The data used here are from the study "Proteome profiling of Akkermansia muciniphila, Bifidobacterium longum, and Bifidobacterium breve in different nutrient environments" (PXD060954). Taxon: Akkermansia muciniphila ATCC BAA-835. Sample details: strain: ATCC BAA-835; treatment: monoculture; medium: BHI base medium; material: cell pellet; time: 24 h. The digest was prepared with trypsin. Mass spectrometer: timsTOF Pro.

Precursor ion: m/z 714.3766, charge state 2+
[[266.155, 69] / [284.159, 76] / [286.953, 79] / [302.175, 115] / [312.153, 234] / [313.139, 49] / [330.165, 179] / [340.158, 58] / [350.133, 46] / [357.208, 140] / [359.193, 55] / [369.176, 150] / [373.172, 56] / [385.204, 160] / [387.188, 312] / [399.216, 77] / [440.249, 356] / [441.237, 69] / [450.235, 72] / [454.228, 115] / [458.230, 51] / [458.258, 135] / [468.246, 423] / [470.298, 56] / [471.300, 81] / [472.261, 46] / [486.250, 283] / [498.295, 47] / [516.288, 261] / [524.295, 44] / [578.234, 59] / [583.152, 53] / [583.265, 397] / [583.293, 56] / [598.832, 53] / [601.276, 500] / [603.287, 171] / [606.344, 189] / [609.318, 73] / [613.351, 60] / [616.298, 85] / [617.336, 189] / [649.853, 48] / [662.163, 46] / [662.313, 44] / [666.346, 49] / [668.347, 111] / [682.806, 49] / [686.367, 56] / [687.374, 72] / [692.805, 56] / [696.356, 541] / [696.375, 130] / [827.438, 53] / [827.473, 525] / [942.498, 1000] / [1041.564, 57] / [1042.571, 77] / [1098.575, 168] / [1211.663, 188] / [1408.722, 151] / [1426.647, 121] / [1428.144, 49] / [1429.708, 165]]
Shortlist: {"ESLGVDIPTPFPR": "firm"}
PTMs: none; Molecular formula: C65H102N16O20; Theoretical neutral mass: 1426.7456 Da; Error: -4.9 ppm; Matched intensity: 66%; Bonds covered: 8 of 12; Source protein: Aspartate--tRNA(Asp/Asn) ligase (aspS, B2UKU7); Residues: 267-279; Protein's organism: Akkermansia muciniphila; Order taken from the database: I7-P8, P10-R13
Identified fragments:
[[266.155, 69] (?) / [284.159, 76] (?) / [286.953, 79] (?) / [302.175, 115] (a_3+) / [312.153, 234] (b_3-H2O+) / [313.139, 49] (?) / [330.165, 179] (b_3+) / [340.158, 58] (?) / [350.133, 46] (?) / [357.208, 140] (int. SLGV) / [359.193, 55] (?) / [369.176, 150] (b_4-H2O+) / [373.172, 56] (?) / [385.204, 160] (int. LGVD) / [387.188, 312] (b_4+) / [399.216, 77] (?) / [440.249, 356] (?) / [441.237, 69] (?) / [450.235, 72] (?) / [454.228, 115] (?) / [458.230, 51] (?) / [458.258, 135] (a_5+) / [468.246, 423] (b_5-H2O+) / [470.298, 56] (?) / [471.300, 81] (?) / [472.261, 46] (?) / [486.250, 283] (b_5+) / [498.295, 47] (?) / [516.288, 261] (y_4+) / [524.295, 44] (?) / [578.234, 59] (?) / [583.152, 53] (?) / [583.265, 397] (b_6-H2O+) / [583.293, 56] (?) / [598.832, 53] (?) / [601.276, 500] (b_6+) / [603.287, 171] (?) / [606.344, 189] (y_11++) / [609.318, 73] (?) / [613.351, 60] (?) / [616.298, 85] (?) / [617.336, 189] (y_5+) / [649.853, 48] (y_12++) / [662.163, 46] (?) / [662.313, 44] (?) / [666.346, 49] (?) / [668.347, 111] (?) / [682.806, 49] (?) / [686.367, 56] (?) / [687.374, 72] (?) / [692.805, 56] (?) / [696.356, 541] (b_7-H2O+) / [696.375, 130] (y_6-H2O+) / [827.438, 53] (?) / [827.473, 525] (y_7+) / [942.498, 1000] (y_8+) / [1041.564, 57] (y_9+) / [1042.571, 77] (?) / [1098.575, 168] (y_10+) / [1211.663, 188] (y_11+) / [1408.722, 151] (?) / [1426.647, 121] (?) / [1428.144, 49] (?) / [1429.708, 165] (?)]